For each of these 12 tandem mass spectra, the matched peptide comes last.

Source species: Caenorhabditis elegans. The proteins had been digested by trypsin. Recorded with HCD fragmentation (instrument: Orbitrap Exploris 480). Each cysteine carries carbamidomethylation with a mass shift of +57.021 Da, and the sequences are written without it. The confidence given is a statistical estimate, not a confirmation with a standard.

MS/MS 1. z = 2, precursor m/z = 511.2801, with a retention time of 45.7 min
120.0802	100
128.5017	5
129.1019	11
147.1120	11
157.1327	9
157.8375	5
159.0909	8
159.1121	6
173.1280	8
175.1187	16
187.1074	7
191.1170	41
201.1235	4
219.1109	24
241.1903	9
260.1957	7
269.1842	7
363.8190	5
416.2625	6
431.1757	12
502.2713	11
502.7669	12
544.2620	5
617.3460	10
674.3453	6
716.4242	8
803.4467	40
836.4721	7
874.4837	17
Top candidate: FASVEDILK
How sure: 0.99
Labelled peaks: 120.08 F immonium, 129.10 y1-H2O, 147.11 y1, 159.11 internal SV-CO, 187.11 internal SV, 191.12 a2, 219.11 b2, 260.20 y2, 431.18 internal SVED, 502.27 precursor-H2O²⁺, 502.77 precursor-NH3²⁺, 617.35 y5, 803.45 y7, 874.48 y8

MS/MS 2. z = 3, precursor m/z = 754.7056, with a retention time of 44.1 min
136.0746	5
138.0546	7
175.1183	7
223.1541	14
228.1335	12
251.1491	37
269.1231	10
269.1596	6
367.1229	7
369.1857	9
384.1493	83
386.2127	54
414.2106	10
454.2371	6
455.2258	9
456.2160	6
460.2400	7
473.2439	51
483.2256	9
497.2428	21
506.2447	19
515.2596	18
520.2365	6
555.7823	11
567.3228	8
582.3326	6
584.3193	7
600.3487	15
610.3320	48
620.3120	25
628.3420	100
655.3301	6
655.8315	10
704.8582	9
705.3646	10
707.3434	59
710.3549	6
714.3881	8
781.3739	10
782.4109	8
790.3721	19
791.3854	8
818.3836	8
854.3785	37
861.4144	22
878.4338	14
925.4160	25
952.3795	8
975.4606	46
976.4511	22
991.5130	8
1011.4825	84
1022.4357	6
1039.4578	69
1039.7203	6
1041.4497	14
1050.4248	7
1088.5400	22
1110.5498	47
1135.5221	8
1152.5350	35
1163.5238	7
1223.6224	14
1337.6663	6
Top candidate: HLYTLPGNDVINAM[Oxidation]SFSPNR
How sure: 0.99
Labelled peaks: 136.07 Y immonium, 175.12 y1, 223.15 a2, 228.13 internal IN, 251.15 b2, 269.12 internal PGN, 369.19 y3-NH3, 384.15 internal PGND, 386.21 y3, 414.21 b3, 456.22 y4-NH3, 473.24 y4, 497.24 b4-H2O, 506.24 b9²⁺, 515.26 b4, 520.24 y9²⁺, 555.78 b10²⁺, 600.35 a5, 610.33 b5-H2O, 620.31 y5, 628.34 b5, 704.86 b13²⁺, 705.36 b13²⁺ iso1, 707.34 y6, 782.41 b7, 854.38 y7, 861.41 y8-CH4SO, 925.42 y8, 975.46 y9-CH4SO, 1011.48 b9, 1022.44 y9-NH3, 1039.46 y9, 1088.54 y10-CH4SO, 1110.55 b10, 1135.52 y10-NH3, 1152.54 y10, 1223.62 b11, 1337.67 b12

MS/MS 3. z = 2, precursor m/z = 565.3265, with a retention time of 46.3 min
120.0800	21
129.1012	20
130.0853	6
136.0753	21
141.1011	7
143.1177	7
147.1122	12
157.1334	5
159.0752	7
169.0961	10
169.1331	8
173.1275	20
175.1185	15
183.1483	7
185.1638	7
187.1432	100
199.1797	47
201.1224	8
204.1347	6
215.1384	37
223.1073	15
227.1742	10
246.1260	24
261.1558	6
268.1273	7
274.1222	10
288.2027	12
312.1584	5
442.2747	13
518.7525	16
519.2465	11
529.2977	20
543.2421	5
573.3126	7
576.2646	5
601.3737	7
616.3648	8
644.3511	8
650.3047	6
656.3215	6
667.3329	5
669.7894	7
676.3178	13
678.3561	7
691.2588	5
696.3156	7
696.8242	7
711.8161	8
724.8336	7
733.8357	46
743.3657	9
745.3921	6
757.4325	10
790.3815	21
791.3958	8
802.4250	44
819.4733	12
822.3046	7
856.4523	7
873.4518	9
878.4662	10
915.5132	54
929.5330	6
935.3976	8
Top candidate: TLIGELNELK
How sure: 0.90
Labelled peaks: 129.10 y1-H2O, 130.09 y1-NH3, 147.11 y1, 187.14 a2, 215.14 b2, 616.36 y5, 802.43 y7, 915.51 y8

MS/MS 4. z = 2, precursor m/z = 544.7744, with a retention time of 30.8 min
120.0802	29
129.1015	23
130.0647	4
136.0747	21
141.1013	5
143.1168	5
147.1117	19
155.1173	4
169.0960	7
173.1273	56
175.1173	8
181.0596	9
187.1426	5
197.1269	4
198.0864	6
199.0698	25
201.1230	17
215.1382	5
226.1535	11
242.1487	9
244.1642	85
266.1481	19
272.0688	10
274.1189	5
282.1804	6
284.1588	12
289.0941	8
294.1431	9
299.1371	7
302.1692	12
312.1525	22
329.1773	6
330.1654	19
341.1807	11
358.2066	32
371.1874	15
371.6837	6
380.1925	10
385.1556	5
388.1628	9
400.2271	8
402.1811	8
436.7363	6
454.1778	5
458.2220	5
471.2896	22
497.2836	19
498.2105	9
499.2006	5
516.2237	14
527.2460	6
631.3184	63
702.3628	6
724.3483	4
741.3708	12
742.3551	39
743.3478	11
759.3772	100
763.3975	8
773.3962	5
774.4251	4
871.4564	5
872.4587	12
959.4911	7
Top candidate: [Acetyl]-SSIQCLNPK
How sure: 0.99
Labelled peaks: 129.10 y1-H2O, 147.11 y1, 173.13 internal SI-CO, 199.07 b2-H2O, 201.12 internal SI, 226.15 y2-H2O, 242.15 internal IQ, 244.16 y2, 274.12 internal CL, 289.09 internal QC, 302.17 a3, 312.15 b3-H2O, 329.18 internal SIQ, 330.17 b3, 341.18 y3-NH3, 358.21 y3, 380.19 y6²⁺, 388.16 internal CLN, 402.18 internal IQC, 436.74 y7²⁺, 458.22 b4, 471.29 y4, 516.22 internal QCLN, 631.32 y5, 742.36 y6-NH3, 759.38 y6, 872.46 y7, 959.49 y8

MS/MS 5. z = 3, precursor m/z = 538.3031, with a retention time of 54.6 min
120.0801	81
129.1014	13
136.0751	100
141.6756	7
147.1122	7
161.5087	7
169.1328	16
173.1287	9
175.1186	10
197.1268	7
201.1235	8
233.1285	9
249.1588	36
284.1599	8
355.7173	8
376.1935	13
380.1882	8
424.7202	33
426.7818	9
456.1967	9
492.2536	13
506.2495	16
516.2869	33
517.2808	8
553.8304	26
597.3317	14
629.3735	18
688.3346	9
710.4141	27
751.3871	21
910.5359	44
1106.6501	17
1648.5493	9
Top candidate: YLETPVSLLIEHAK
How sure: 0.90
Labelled peaks: 129.10 y1-H2O, 136.08 Y immonium, 147.11 y1, 169.13 internal PV-CO, 197.13 internal PV, 201.12 y2-NH3, 249.16 a2, 284.16 internal PVS, 355.72 y6²⁺, 380.19 internal IEH, 553.83 y10²⁺, 597.33 y5, 710.41 y6, 910.54 y8, 1106.65 y10

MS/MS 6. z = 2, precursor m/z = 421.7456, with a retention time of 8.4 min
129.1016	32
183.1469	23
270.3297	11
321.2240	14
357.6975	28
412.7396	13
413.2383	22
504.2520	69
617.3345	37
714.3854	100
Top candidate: KPIGASNR
How sure: 0.90
Labelled peaks: 321.22 b3-H2O, 357.70 y7²⁺, 412.74 precursor-H2O²⁺, 413.24 precursor-NH3²⁺, 504.25 y5, 617.33 y6, 714.39 y7

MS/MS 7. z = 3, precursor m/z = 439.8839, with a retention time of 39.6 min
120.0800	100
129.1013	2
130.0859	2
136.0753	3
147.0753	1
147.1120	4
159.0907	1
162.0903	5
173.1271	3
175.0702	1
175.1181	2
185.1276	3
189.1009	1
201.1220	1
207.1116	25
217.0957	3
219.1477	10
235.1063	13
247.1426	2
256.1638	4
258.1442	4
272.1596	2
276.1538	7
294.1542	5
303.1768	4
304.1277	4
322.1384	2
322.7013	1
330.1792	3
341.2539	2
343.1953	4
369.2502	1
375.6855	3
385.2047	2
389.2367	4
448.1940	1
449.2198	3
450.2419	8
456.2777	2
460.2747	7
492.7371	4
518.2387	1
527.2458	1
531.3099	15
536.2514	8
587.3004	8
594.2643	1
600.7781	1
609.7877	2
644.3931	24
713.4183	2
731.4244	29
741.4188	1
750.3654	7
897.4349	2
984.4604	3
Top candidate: VFSSFYHFGAR
How sure: 0.99
Labelled peaks: 120.08 F immonium, 136.08 Y immonium, 147.08 internal SS-CO, 175.07 internal SS, 175.12 y1, 207.11 internal FS-CO, 217.10 internal FS-H2O, 219.15 a2, 235.11 internal FS, 247.14 b2, 294.15 y5²⁺, 303.18 y3, 304.13 internal FSS-H2O, 322.14 internal FSS, 375.69 y6²⁺, 448.19 internal FYH, 449.22 y7²⁺, 450.24 y4, 492.74 y8²⁺, 527.25 y9-H2O²⁺, 536.25 y9²⁺, 587.30 y5, 600.78 y10-H2O²⁺, 609.79 y10²⁺, 750.37 y6, 897.43 y7, 984.46 y8

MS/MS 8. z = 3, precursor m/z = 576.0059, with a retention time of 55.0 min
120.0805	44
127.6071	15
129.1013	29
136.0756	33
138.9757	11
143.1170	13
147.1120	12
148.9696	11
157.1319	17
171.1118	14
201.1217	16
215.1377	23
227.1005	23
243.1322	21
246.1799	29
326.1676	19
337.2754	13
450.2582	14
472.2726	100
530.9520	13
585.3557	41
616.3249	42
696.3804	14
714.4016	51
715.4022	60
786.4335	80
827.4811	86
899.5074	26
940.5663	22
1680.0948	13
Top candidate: SKVDSVVAILEIPEVK
How sure: 0.99
Labelled peaks: 129.10 y1-H2O, 143.12 internal VA-CO, 147.11 y1, 171.11 internal VA, 215.14 internal LE-CO, 227.10 internal PE, 243.13 internal LE, 246.18 y2, 326.17 internal PEV, 450.26 b9²⁺, 472.27 y4, 585.36 y5, 616.32 b6, 696.38 y6-H2O, 714.40 y6, 715.40 b7, 786.43 b8, 827.48 y7, 899.51 b9, 940.57 y8

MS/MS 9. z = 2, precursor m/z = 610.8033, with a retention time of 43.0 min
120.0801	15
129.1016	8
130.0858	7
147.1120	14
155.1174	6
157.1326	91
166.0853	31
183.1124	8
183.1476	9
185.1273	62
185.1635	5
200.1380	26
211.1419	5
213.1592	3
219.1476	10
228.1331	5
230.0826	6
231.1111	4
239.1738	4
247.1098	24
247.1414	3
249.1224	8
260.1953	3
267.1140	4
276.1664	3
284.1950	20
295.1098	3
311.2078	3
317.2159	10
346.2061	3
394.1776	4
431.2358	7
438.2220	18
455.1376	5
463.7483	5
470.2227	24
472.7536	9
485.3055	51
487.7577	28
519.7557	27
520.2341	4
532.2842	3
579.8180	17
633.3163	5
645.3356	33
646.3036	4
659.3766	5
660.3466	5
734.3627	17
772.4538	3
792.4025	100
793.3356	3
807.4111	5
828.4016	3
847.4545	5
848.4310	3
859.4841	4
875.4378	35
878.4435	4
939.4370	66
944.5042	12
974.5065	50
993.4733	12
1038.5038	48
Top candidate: NIDAFGAWAQK
How sure: 0.90
Labelled peaks: 120.08 F immonium, 129.10 y1-H2O, 130.09 y1-NH3, 147.11 y1, 200.14 a2, 228.13 b2, 346.21 y3, 532.28 y4, 660.35 y6, 807.41 y7, 878.44 y8, 993.47 y9

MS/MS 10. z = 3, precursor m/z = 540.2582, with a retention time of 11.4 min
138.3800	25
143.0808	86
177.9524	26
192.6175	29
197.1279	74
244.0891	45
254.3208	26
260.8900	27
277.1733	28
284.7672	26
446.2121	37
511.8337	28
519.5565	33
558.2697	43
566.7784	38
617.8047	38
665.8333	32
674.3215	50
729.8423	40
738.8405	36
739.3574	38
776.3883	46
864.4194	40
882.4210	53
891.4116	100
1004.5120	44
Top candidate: AAENTQIDEESKQR
How sure: 0.90
Labelled peaks: 143.08 b2, 244.09 internal EN, 446.21 y7²⁺, 558.27 y9-NH3²⁺, 566.78 y9²⁺, 674.32 y11²⁺, 729.84 y12-H2O²⁺, 738.84 y12²⁺, 776.39 y6, 891.41 y7, 1004.51 y8

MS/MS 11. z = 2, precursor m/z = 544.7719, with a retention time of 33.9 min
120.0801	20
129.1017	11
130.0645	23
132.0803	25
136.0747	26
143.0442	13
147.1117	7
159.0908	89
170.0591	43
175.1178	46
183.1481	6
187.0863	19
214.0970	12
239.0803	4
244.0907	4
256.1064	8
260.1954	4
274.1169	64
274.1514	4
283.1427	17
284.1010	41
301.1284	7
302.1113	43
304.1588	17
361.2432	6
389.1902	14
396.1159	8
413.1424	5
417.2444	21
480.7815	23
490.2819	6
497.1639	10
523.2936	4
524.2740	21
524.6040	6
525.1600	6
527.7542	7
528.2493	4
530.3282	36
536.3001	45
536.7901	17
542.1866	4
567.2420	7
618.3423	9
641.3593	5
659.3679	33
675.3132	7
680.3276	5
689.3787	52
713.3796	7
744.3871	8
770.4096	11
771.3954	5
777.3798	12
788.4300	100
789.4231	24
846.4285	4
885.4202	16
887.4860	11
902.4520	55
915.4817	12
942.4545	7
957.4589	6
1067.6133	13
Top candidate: WNEELIER
How sure: 0.99
Labelled peaks: 159.09 W immonium, 175.12 y1, 244.09 internal NE, 284.10 b2-NH3, 301.13 b2, 304.16 y2, 413.14 b3-NH3, 417.24 y3, 530.33 y4, 542.19 b4-NH3, 641.36 y5-H2O, 659.37 y5, 770.41 y6-H2O, 885.42 y7-NH3, 902.45 y7

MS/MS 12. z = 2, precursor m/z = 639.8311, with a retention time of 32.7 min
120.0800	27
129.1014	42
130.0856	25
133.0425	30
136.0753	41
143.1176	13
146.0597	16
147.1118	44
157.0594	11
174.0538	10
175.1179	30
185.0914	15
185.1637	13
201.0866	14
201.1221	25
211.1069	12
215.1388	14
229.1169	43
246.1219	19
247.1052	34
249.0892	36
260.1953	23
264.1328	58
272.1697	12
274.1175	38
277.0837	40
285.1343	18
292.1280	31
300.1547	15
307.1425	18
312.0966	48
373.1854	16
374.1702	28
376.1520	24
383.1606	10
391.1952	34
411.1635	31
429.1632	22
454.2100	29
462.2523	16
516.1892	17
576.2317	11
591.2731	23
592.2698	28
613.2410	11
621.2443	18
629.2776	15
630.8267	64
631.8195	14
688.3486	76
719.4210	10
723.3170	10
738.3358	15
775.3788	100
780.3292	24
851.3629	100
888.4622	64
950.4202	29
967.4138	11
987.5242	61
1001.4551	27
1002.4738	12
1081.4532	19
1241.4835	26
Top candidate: QYVISPESDIK
How sure: 0.99
Labelled peaks: 129.10 y1-H2O, 130.09 y1-NH3, 136.08 Y immonium, 147.11 y1, 185.09 internal SP, 201.12 internal IS, 229.12 internal DI, 260.20 y2, 264.13 a2, 274.12 b2-H2O, 292.13 b2, 373.19 b3-H2O, 374.17 b3-NH3, 391.20 b3, 462.25 y4, 630.83 precursor-H2O²⁺, 688.35 y6, 775.38 y7, 888.46 y8, 987.52 y9, 1001.46 b9-H2O